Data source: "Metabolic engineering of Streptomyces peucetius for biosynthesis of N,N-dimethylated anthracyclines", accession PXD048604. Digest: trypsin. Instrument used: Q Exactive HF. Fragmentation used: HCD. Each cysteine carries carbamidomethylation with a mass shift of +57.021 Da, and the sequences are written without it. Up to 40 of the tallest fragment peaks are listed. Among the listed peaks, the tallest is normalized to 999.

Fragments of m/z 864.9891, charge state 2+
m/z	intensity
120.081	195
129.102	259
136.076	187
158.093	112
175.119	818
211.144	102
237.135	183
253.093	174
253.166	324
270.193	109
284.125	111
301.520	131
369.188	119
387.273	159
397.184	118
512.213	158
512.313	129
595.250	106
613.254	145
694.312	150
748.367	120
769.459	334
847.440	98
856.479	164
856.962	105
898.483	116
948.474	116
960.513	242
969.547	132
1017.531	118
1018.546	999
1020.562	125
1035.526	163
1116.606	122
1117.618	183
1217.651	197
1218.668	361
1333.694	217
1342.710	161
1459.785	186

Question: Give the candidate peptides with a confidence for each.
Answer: IRLETFAEGPVELVR (confidence 99%)

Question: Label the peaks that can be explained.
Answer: {"y1": 175.119, "y7": 769.459, "b2-NH3": 253.166, "b8": 960.513, "y11": 1217.651, "immonium F": 120.081, "y13": 1459.785, "precursor-NH3++": 856.479, "b12": 1342.710, "y3": 387.273, "y9": 969.547, "b4": 512.313, "y10": 1116.606, "b9": 1017.531, "y8": 898.483, "y1-NH3": 158.093, "int EGP": 284.125, "b2": 270.193}

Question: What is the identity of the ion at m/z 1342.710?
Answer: At m/z 1342.710 the ion is b12, which denotes the first 12 residues (IRLETFAEGPVE), charge 1+.

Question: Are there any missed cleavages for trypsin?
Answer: Missed cleavage count: 1; located after R2.

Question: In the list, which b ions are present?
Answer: b2, b4, b8, b9 and b12.

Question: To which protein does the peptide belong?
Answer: Pyruvate kinase (pyk, A0ABY6IF33), residues 72 to 86.